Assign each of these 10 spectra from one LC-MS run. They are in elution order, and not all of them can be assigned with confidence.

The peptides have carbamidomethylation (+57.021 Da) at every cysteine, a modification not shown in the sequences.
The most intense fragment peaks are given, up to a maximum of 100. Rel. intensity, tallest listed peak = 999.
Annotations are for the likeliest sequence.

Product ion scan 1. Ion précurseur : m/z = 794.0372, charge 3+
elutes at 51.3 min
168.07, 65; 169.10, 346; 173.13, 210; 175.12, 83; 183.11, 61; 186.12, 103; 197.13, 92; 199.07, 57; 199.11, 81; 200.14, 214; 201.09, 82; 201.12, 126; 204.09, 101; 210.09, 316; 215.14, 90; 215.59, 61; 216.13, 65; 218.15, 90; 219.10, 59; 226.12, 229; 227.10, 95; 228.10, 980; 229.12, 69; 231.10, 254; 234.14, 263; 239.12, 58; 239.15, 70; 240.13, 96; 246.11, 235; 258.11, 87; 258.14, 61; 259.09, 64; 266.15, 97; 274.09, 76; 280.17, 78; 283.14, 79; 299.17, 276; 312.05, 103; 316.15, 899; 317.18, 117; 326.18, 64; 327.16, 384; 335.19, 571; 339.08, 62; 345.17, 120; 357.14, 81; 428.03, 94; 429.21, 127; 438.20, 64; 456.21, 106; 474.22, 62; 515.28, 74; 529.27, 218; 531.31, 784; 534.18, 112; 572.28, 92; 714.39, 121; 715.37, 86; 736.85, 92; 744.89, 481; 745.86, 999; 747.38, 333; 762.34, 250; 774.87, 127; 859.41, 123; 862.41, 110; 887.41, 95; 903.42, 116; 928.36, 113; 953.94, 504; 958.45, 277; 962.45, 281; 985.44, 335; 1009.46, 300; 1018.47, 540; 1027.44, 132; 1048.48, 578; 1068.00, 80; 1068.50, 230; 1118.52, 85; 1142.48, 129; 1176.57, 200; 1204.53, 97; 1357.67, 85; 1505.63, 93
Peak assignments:
234.14 → y2 +SK
335.19 → y3 +T
531.31 → y5 +PV
747.38 → y7 +SE
862.41 → y8 +D
1048.48 → y10 +GE
1176.57 → y11 +K
774.87 → y14^2 +KED
903.42 → y16^2 +EQ
953.94 → y17^2 +T
1018.47 → y18^2 +E
1068.00 → y19^2 +V
1118.52 → y20^2 +T
246.11 → b3 +GST
345.17 → b4 +V
474.22 → b5 +E
1204.53 → b11
216.13 → y2-H2O
317.18 → y3-H2O
1009.46 → y18-H2O^2
228.10 → b3-H2O
327.16 → b4-H2O
456.21 → b5-H2O
173.13 → int. TV-CO
183.11 → int. TV-H2O
186.12 → int. KG
197.13 → int. PV
199.11 → int. EP-CO
201.12 → int. TV
227.10 → int. EP
229.12 → int. VE
231.10 → int. ET
240.13 → int. KE-H2O
258.11 → int. EQ
258.14 → int. KE
Sequence: GSTVETEQKEDKGEDSEPVTSK [high]
Mods: none | Monoisotopic mass: 2379.0925 Da | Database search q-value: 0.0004

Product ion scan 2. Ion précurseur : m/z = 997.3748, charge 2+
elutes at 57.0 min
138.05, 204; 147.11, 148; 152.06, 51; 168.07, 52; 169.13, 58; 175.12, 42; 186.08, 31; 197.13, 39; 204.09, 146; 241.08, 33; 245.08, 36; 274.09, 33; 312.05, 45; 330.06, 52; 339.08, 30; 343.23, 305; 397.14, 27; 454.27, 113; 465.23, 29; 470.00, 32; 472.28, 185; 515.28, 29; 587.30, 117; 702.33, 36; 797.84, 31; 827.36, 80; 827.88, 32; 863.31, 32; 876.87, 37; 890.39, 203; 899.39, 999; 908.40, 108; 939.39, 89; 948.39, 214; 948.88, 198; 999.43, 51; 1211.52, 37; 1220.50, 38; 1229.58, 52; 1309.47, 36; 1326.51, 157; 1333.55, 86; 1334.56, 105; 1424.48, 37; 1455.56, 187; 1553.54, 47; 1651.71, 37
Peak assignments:
147.11 → y1 +K
343.23 → y3 +PV
472.28 → y4 +E
587.30 → y5 +D
702.33 → y6 +D
1229.58 → y10
454.27 → y4-H2O
1309.47 → b13-H3PO4
1424.48 → b14-H3PO4
1553.54 → b15-H3PO4
948.39 → precursor-H3PO4^2
Sequence: GS[Phospho]GGSS[Phospho]GDELREDDEPVK [very low]; alternatively GS[Phospho]GGS[Phospho]SGDELREDDEPVK [very low]; alternatively GSGGS[Phospho]S[Phospho]GDELREDDEPVK [very low]
The doubt is over which residue is modified.

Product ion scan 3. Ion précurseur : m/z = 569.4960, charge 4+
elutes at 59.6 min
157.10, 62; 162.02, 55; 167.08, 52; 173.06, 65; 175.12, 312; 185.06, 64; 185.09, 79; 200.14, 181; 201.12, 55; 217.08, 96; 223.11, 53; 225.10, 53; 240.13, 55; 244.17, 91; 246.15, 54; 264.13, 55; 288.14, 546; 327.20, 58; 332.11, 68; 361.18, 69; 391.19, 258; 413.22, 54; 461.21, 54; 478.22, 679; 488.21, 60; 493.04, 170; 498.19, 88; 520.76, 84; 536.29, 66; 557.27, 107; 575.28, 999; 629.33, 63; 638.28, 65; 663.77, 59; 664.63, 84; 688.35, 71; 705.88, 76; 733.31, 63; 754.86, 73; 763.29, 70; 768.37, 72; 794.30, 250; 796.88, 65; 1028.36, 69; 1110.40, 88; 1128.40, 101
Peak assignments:
175.12 → y1 +R
391.19 → y3 +SE
478.22 → y4 +S
575.28 → y5 +P
288.14 → y5^2
688.35 → y6 +L
173.06 → b2 +DG
1128.40 → b10
794.30 → b14^2
557.27 → y5-H2O
1110.40 → b10-H2O
157.10 → int. PS-CO
167.08 → int. PS-H2O
185.09 → int. PS
217.08 → int. ES
225.10 → int. SH
332.11 → int. SED
Sequence: DGESHEENETKSEDLPSSER [fairly high]
Mods: none | Monoisotopic mass: 2273.9520 Da | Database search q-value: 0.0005

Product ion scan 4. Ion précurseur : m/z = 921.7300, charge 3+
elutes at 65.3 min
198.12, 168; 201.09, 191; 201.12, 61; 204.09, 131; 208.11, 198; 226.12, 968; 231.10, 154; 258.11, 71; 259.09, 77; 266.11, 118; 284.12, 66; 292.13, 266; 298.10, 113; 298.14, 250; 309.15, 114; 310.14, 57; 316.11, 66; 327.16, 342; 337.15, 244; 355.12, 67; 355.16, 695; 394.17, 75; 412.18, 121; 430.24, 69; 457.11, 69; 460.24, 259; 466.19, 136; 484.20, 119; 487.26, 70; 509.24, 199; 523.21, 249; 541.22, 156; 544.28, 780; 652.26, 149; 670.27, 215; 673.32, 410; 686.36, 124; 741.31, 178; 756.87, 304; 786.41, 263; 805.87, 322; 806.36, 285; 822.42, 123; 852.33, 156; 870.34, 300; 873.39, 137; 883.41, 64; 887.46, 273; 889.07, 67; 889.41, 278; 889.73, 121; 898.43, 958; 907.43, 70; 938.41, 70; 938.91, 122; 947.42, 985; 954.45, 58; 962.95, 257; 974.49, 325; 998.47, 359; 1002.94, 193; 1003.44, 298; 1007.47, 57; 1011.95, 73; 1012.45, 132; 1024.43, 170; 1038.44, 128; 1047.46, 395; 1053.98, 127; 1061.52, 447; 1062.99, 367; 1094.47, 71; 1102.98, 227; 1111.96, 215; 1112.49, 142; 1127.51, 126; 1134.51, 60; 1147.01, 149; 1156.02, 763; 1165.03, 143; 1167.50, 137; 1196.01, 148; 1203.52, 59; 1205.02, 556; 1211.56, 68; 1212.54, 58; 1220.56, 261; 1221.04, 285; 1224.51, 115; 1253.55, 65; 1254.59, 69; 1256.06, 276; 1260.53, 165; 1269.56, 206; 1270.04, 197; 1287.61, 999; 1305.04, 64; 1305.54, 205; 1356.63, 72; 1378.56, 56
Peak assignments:
430.24 → y4
487.26 → y5 +G
544.28 → y6 +G
673.32 → y7 +E
786.41 → y8 +L
887.46 → y9 +T
974.49 → y10 +S
1061.52 → y11 +S
1287.61 → y13 +PE
805.87 → y15^2 +RS[Phospho]
947.42 → y18^2 +PAD
1011.95 → y19^2 +E
1047.46 → y20^2 +A
1111.96 → y21^2 +E
1205.02 → y23^2 +GE
1269.56 → y24^2 +E
1305.04 → y25^2 +A
226.12 → b3 +GPA
355.16 → b4 +E
412.18 → b5 +G
541.22 → b6 +E
670.27 → b7 +E
741.31 → b8 +A
870.34 → b9 +E
1038.44 → b11 +PA
1356.63 → y14-H3PO4
756.87 → y15-H3PO4^2
898.43 → y18-H3PO4^2
938.41 → y18-H2O^2
938.91 → y18-NH3^2
962.95 → y19-H3PO4^2
1002.94 → y19-H2O^2
1003.44 → y19-NH3^2
998.47 → y20-H3PO4^2
1062.99 → y21-H3PO4^2
1102.98 → y21-H2O^2
1127.51 → y22-H3PO4^2
1167.50 → y22-H2O^2
1156.02 → y23-H3PO4^2
1196.01 → y23-H2O^2
1220.56 → y24-H3PO4^2
1260.53 → y24-H2O^2
1256.06 → y25-H3PO4^2
208.11 → b3-H2O
337.15 → b4-H2O
394.17 → b5-H2O
523.21 → b6-H2O
652.26 → b7-H2O
852.33 → b9-H2O
1378.56 → b14-H3PO4
198.12 → a3
327.16 → a4
889.07 → precursor-H3PO4^3
201.09 → int. AE
231.10 → int. EE-CO
258.11 → int. AEG
259.09 → int. EE
284.12 → int. PAD
298.10 → int. EGE-H2O
298.14 → int. PAE
316.11 → int. EGE
484.20 → int. PAEGE
1012.45 → y19^2 isotope
Sequence: GPAEGEEAEPADRS[Phospho]PESSTLEGGPSAR [high]
Mods: phosphorylation on S14 | Monoisotopic mass: 2762.1668 Da | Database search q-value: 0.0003

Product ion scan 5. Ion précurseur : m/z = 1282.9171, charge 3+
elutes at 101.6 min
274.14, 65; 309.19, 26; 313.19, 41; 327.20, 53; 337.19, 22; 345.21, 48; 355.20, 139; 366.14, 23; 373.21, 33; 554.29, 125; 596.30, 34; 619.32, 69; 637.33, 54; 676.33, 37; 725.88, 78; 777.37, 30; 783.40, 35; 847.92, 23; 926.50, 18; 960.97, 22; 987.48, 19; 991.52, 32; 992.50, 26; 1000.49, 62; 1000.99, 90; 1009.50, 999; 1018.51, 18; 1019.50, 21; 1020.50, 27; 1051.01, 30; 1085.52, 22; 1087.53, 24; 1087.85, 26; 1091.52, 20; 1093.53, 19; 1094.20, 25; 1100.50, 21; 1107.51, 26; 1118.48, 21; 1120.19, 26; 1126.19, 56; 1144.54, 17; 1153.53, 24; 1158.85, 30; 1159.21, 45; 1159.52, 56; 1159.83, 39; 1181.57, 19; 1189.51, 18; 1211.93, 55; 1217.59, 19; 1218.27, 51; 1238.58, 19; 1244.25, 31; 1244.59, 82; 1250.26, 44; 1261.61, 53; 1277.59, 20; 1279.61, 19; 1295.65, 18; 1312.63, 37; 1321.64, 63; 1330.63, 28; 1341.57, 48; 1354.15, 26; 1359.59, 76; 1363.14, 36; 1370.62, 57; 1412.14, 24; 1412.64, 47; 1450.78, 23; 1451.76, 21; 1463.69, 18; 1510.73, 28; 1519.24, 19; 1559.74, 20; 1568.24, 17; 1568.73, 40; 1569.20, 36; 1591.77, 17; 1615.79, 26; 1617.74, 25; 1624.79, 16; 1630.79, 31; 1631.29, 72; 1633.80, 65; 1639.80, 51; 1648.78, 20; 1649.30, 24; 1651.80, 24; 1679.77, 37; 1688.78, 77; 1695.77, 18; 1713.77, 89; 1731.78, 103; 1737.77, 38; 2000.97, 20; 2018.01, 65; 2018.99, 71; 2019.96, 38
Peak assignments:
676.33 → y6
777.37 → y7 +T
1018.51 → y9 +LQ
1181.57 → y10 +Y
1450.78 → y12 +RL
725.88 → y12^2
783.40 → y13^2 +D
847.92 → y14^2 +E
960.97 → y16^2 +PE
2018.01 → y17 +P
1009.50 → y17^2
1370.62 → y23^2
1737.77 → y30^2
274.14 → b3 +ATT
373.21 → b4 +V
926.50 → b10
1107.51 → b11 +T[Phospho]
1000.49 → y9-H2O
2000.97 → y17-NH3
1000.99 → y17-NH3^2
1051.01 → y18-H3PO4^2
1321.64 → y23-H3PO4^2
1412.14 → y24-H3PO4^2
1568.24 → y27-H3PO4^2
1688.78 → y30-H3PO4^2
355.20 → b4-H2O
596.30 → b7-H2O
1731.78 → b17-H3PO4
1679.77 → b31-H3PO4^2
345.21 → a4
1250.26 → precursor-H3PO4^3
313.19 → int. PSK
554.29 → int. PGSPSK
1019.50 → y9 isotope
1412.64 → y24-H3PO4^2 isotope
1568.73 → y27-H3PO4^2 isotope
Sequence: ATTVPGSPSKT[Phospho]PEEVST[Phospho]PPEEDRLYLQTPTSSER [fairly high]
Mods: phosphorylation on T11 and phosphorylation on T17 | Monoisotopic mass: 3845.7286 Da | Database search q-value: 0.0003

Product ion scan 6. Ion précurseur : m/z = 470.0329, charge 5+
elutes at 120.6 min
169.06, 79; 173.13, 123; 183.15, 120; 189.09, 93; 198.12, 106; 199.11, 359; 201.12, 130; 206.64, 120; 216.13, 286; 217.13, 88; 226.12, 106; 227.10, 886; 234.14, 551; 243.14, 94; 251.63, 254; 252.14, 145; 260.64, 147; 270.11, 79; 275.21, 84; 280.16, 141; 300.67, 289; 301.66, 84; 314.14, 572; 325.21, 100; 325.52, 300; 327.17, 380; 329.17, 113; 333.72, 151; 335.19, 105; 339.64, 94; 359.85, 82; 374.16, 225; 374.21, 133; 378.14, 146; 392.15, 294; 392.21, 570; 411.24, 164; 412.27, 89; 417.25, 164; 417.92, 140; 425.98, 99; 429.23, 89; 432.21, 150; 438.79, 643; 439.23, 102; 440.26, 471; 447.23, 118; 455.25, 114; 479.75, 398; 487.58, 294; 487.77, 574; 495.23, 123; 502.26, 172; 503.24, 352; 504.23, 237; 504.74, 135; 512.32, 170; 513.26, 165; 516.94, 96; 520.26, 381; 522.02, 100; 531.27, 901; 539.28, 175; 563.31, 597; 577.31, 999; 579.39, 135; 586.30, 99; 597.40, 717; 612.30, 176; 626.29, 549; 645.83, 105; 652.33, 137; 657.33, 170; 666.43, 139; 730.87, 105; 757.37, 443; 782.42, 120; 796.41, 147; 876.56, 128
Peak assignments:
234.14 → y2 +SK
335.19 → y3 +T
392.21 → y4 +G
260.64 → y5^2 +Q
657.33 → y6 +H
329.17 → y6^2
429.23 → y8^2 +SL
479.75 → y9^2 +T
447.23 → y12^3 +PFH
626.29 → b10^2
216.13 → y2-H2O
374.21 → y4-H2O
502.26 → y5-H2O
503.24 → y5-NH3
251.63 → y5-H2O^2
539.28 → y10-H2O^2
327.17 → b3-H3PO4
440.26 → b4-H3PO4
652.33 → b6-H3PO4
455.25 → b8-H3PO4^2
495.23 → b8-H2O^2
577.31 → b10-H3PO4^2
645.83 → b11-H3PO4^2
796.41 → b14-H3PO4^2
374.16 → int. QGTS
439.23 → int. HTSL
Sequence: T[Phospho]RSLPDRTPFHTSLHQGTSK [low]; alternatively TRS[Phospho]LPDRTPFHTSLHQGTSK [low]
The doubt is over which residue is modified.

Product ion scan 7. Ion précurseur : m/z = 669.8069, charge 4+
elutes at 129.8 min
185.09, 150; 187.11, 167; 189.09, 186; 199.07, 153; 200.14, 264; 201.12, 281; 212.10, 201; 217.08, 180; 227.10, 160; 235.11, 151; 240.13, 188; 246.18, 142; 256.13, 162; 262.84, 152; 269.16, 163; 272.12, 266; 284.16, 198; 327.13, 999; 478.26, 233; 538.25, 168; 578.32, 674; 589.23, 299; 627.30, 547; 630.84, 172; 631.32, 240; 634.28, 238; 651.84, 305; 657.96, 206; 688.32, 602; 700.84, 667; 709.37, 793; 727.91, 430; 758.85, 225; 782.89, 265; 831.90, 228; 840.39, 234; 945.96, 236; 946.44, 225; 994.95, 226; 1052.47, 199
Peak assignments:
627.30 → y11^2
700.84 → y12^2 +F
831.90 → y14^2 +FD
946.44 → y16^2 +ND
994.95 → y17^2 +P
1052.47 → y18^2 +D
272.12 → b3 +VGD
688.32 → b7
478.26 → y9-H3PO4^2
578.32 → y11-H3PO4^2
651.84 → y12-H3PO4^2
709.37 → y13-H3PO4^2
782.89 → y14-H3PO4^2
945.96 → y17-H3PO4^2
185.09 → int. PS
189.09 → int. TS
201.12 → int. SL
327.13 → int. DPN
589.23 → int. PNDFD
Sequence: VGDTSLDPNDFDFTVTGRGS[Phospho]PSRR [medium]; alternatively VGDTSLDPNDFDFTVTGRGSPS[Phospho]RR [very low]; alternatively VGDTSLDPNDFDFTVT[Phospho]GRGSPSRR [very low]
The doubt is over which residue is modified.

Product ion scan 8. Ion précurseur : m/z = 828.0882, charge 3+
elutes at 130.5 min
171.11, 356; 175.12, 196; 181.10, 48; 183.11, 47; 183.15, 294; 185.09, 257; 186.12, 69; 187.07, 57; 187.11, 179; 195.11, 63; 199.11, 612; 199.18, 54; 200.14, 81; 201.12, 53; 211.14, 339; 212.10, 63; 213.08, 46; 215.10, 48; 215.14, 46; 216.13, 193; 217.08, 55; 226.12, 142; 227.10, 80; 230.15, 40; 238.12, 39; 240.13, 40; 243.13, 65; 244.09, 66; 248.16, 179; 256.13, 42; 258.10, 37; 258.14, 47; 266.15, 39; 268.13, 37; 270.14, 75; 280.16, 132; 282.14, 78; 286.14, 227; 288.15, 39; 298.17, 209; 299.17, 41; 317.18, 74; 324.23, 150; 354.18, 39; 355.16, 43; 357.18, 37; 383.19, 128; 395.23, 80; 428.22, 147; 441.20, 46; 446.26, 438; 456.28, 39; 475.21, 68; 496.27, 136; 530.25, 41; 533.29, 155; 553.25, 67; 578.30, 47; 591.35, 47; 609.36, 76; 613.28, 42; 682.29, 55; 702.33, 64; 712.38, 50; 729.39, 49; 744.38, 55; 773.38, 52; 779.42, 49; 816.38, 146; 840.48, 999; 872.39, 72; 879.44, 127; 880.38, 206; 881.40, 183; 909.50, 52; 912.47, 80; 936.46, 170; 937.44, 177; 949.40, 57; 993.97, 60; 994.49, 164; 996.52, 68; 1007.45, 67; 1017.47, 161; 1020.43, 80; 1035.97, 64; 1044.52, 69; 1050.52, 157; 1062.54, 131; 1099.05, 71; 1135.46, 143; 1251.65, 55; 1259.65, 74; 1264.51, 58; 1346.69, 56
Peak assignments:
248.16 → y2 +TK
446.26 → y4 +PT
533.29 → y5 +S
840.48 → y8 +PPL
816.38 → y15^2
937.44 → y17^2 +LE
993.97 → y18^2 +I
1050.52 → y19^2 +L
1099.05 → y20^2 +P
199.11 → b2 +TP
286.14 → b3 +S
383.19 → b4 +P
496.27 → b5 +L
609.36 → b6 +I
230.15 → y2-H2O
909.50 → y9-H3PO4
996.52 → y10-H3PO4
872.39 → y16-NH3^2
181.10 → b2-H2O
268.13 → b3-H2O
591.35 → b6-H2O
729.39 → b14-H2O^2
171.11 → a2
258.14 → a3
280.16 → int. SPL-H2O
282.14 → int. PSP
298.17 → int. SPL
324.23 → int. PLI
395.23 → int. PSPL
Sequence: TPSPLILEGTIEHSS[Phospho]PPLSPTTK [fairly high]; alternatively TPSPLILEGTIEHS[Phospho]SPPLSPTTK [very low]
The doubt is over which residue is modified.
Mods: phosphorylation on S15 | Monoisotopic mass: 2481.2404 Da

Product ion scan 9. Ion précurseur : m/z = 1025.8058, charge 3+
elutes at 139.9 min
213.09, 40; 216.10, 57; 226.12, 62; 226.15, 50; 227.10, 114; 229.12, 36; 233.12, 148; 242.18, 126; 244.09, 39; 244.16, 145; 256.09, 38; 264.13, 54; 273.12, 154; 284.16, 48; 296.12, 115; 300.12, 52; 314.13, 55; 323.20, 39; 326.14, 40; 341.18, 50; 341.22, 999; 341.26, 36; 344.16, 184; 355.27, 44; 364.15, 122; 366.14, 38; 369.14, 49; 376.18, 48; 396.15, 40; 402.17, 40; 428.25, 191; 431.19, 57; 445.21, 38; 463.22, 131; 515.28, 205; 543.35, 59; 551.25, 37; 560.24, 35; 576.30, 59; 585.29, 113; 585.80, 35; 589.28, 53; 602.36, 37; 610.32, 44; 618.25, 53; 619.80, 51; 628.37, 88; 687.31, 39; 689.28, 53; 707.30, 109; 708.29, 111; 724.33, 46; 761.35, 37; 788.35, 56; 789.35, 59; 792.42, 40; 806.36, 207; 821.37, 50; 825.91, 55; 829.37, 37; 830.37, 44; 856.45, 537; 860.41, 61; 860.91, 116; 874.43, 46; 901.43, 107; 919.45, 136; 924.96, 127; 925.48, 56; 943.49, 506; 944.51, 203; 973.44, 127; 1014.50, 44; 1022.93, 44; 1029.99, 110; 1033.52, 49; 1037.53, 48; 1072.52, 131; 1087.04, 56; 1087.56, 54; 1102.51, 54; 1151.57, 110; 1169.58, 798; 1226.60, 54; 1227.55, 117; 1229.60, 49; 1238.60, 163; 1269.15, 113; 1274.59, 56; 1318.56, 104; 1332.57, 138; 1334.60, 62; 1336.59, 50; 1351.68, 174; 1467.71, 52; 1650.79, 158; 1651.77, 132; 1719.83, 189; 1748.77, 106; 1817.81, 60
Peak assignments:
244.16 → y2 +PK
341.22 → y3 +P
428.25 → y4 +S
515.28 → y5 +S
628.37 → y6 +L
856.45 → y8 +PM
943.49 → y9 +S
1072.52 → y10 +E
1169.58 → y11 +P
585.29 → y11^2
1336.59 → y12 +S[Phospho]
1748.77 → y16
216.10 → b3 +ASG
344.16 → b4 +Q
431.19 → b5 +S
707.30 → b7 +FE
806.36 → b8 +V
919.45 → b9 +I
226.15 → y2-H2O
323.20 → y3-H2O
925.48 → y9-H2O
1151.57 → y11-H2O
1238.60 → y12-H3PO4
1318.56 → y12-H2O
619.80 → y12-H3PO4^2
1351.68 → y13-H3PO4
1650.79 → y16-H3PO4
825.91 → y16-H3PO4^2
1817.81 → y17-H3PO4
973.44 → y18-H3PO4^2
1029.99 → y19-H3PO4^2
326.14 → b4-H2O
560.24 → b6-H2O
689.28 → b7-H2O
788.35 → b8-H2O
901.43 → b9-H2O
227.10 → int. PE
229.12 → int. EV
242.18 → int. LK
273.12 → int. SGQ
296.12 → int. PES-H2O
300.12 → int. PSD
314.13 → int. PES
355.27 → int. ILK
364.15 → int. SFE
376.18 → int. FEV
463.22 → int. SFEV
Sequence: ASGQSFEVILKS[Phospho]PSDLS[Phospho]PESPMLSSPPK [high]
Mods: phosphorylation on S12 and phosphorylation on S17 | Monoisotopic mass: 3074.3961 Da | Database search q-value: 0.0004

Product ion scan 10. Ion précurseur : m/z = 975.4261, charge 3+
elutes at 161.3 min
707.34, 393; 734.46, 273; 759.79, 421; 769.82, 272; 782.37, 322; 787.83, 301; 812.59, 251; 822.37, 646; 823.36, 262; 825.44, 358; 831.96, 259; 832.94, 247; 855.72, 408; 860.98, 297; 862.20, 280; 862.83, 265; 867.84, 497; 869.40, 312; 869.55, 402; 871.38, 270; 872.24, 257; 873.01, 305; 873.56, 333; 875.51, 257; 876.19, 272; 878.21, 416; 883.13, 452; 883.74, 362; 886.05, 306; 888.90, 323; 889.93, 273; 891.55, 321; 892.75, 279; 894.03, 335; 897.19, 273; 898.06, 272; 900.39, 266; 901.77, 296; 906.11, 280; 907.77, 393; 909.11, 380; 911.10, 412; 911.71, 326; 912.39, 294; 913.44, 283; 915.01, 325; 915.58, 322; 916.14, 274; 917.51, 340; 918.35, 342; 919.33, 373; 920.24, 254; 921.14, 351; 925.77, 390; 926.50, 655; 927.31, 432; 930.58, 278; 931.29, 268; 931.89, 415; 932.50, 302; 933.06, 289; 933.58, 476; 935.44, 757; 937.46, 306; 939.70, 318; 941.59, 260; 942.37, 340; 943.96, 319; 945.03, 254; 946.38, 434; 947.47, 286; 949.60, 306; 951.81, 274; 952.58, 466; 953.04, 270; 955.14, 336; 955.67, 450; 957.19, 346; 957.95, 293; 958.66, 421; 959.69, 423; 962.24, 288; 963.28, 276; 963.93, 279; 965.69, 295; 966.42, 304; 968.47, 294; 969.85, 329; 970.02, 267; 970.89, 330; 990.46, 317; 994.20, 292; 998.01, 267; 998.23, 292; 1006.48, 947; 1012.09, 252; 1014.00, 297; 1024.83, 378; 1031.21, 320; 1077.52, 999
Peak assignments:
707.34 → y6
822.37 → y7 +D
935.44 → y8 +L
1006.48 → y9 +A
1077.52 → y10 +A
867.84 → b16^2
Sequence: SEPSS[Phospho]PDHGSSTIEQDLAALDAEMTQK [very low]; alternatively S[Phospho]EPSSPDHGSSTIEQDLAALDAEMTQK [very low]; alternatively SEPS[Phospho]SPDHGSSTIEQDLAALDAEMTQK [very low]; alternatively SEPSSPDHGS[Phospho]STIEQDLAALDAEMTQK [very low]
The doubt is over which residue is modified.

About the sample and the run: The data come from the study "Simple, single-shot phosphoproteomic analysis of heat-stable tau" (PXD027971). The study covers Macaca mulatta and Rattus norvegicus. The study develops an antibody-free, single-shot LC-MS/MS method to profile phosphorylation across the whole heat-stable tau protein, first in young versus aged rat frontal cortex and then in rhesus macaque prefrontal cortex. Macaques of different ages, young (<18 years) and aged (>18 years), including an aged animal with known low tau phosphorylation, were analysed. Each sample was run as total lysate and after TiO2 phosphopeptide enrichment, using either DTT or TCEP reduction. Recorded for this sample: material: dorsolateral prefrontal cortex; time: 19.5 years of age; age group: aged, low tau phosphorylation; extract: heat-stable fraction, TiO2 phosphopeptide enrichment. Enzyme used for proteolysis: trypsin. Instrument: Q Exactive.